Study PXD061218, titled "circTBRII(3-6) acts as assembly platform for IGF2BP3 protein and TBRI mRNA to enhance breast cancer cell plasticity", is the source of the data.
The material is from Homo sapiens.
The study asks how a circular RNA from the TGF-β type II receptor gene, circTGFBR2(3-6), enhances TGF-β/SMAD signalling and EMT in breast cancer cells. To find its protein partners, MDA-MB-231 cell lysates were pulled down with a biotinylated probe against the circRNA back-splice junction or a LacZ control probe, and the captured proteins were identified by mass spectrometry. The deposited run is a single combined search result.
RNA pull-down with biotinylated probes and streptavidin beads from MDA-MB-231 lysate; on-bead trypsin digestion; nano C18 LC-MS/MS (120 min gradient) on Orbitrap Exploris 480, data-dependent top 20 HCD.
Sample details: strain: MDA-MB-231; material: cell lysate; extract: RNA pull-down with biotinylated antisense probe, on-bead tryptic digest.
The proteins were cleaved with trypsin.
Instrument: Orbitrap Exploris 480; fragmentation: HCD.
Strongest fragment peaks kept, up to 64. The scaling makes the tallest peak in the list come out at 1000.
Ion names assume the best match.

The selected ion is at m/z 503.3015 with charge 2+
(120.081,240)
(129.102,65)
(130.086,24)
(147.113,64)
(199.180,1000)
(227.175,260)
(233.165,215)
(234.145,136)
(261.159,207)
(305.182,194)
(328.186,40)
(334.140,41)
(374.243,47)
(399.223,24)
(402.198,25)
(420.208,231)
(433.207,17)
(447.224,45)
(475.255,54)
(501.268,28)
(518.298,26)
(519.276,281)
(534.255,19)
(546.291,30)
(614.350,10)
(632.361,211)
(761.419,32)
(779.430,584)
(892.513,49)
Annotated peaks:
120.081  immonium F
129.102  y1-H2O
130.086  y1-NH3
147.113  y1
199.180  a2
227.175  b2
233.165  LF-CO internal
234.145  y2
261.159  LF internal
305.182  y3
328.186  VEV internal
374.243  b3
399.223  VEVA internal
475.255  FVEV internal
614.350  y6-H2O
632.361  y6
761.419  y7-H2O
779.430  y7
892.513  y8
Putative IDs:
1. LLFVEVASK (confidence 0.99)
Modifications: none; Precursor mass error: -2.2 ppm; Matched intensity: 82%; Bonds covered: 6 of 8; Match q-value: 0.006; Protein match: Isoform 2 of La-related protein 4 (LARP4, Q71RC2-2); Taxon: Homo sapiens; Measured neutral mass: 1004.588 Da; Order taken from the database: V4-V6